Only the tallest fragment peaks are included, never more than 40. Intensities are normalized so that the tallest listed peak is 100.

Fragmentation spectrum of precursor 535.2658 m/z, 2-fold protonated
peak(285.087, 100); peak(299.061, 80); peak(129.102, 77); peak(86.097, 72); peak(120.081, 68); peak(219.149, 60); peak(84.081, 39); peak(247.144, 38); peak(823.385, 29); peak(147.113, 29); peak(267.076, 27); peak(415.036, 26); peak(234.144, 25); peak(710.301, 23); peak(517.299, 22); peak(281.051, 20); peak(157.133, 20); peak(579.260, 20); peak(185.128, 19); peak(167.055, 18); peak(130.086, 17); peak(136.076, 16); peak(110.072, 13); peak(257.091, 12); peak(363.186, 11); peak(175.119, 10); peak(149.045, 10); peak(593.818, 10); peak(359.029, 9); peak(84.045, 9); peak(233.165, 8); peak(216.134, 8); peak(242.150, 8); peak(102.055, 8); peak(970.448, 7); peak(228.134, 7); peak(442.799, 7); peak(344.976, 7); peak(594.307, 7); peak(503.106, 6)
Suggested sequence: VFLMSESEK (0.95)
Modifications: none
Theoretical neutral mass: 1068.5161 Da
Matched intensity: 50%
Bond coverage: 6 of 8
Taxon: Mus musculus
Observed mass: 1068.517 Da
Residues the ladder does not order: S5-E6, S7-E8
Assigned peaks: 129.102 is y(1)-H2O, 86.097 is immonium L/I, 120.081 is immonium F, 219.149 is a(2), 84.081 is immonium K-NH3, 247.144 is b(2), 823.385 is y(7), 147.113 is y(1), 710.301 is y(6), 579.260 is y(5), 130.086 is y(1)-NH3, 363.186 is y(3), 84.045 is immonium E-H2O, 102.055 is immonium E, 970.448 is y(8)

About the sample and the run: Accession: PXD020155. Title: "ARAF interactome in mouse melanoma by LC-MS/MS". The origin of the sample is Mus musculus. Experimental condition: strain: NRAS-mutated mouse melanoma cells; material: cultured melanoma cells; medium: HAM F-12 with 10% fetal bovine serum; extract: anti-ARAF immunoprecipitation, on-bead tryptic digest. Enzyme: trypsin. Mass spectrometer: Q Exactive HF-X. Fragmentation method: HCD.